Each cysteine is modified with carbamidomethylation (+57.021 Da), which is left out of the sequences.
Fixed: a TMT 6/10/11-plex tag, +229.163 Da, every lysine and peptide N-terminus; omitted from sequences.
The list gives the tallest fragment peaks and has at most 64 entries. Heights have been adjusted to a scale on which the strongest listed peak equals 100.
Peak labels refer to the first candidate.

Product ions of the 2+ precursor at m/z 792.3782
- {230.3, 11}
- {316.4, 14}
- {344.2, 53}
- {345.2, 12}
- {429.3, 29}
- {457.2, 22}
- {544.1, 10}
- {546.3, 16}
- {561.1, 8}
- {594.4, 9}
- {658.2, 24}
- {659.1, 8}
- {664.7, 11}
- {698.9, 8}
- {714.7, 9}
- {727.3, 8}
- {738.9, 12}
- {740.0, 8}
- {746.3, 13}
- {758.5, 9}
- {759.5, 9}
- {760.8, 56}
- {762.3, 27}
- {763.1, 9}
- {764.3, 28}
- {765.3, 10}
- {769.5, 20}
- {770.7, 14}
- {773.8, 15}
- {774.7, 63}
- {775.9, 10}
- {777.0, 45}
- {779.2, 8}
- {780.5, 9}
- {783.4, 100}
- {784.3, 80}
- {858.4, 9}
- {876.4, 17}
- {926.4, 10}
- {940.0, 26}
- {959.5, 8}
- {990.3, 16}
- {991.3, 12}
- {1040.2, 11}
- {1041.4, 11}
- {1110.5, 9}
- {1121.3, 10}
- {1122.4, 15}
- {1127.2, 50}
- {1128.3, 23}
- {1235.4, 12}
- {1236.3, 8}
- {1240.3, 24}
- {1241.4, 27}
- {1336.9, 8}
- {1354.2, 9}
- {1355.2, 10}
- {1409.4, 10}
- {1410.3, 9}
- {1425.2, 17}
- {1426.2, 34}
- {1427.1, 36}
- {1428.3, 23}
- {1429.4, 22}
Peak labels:
b(1)+ 344.2
a(2)+ 429.3
b(2)+ 457.2
b(3)+ 544.1
y(5)+ 594.4
b(4)+ 658.2
b(4)+ isotope 659.1
precursor-H2O++ 783.4
b(6)-H2O+ 858.4
b(6)+ 876.4
y(8)+ 926.4
b(7)+ 990.3
b(7)+ isotope 991.3
y(9)+ 1040.2
b(8)+ 1121.3
y(10)+ 1127.2
y(10)+ isotope 1128.3
b(9)+ 1235.4
b(9)+ isotope 1236.3
y(11)+ 1240.3
b(11)+ 1409.4
b(11)+ isotope 1410.3
Interpretation: NISNMSNMNSSR 99%
PTMs: only the fixed ones
Molecular formula: C58[13C]4H107N20[15N]O23S2
Precursor error: +1.5 ppm
Source protein: Glutamate receptor ionotropic, NMDA 2A (Grin2a, P35436)
Observed mass: 1582.742 Da
Residues the ladder does not order: M5-S6

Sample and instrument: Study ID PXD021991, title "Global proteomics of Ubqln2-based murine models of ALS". Species in the dataset: Homo sapiens and Mus musculus. The peptides result from digestion with trypsin. Fragmentation used: CID. Low-resolution MS/MS; allow 0.5 m/z on fragment masses.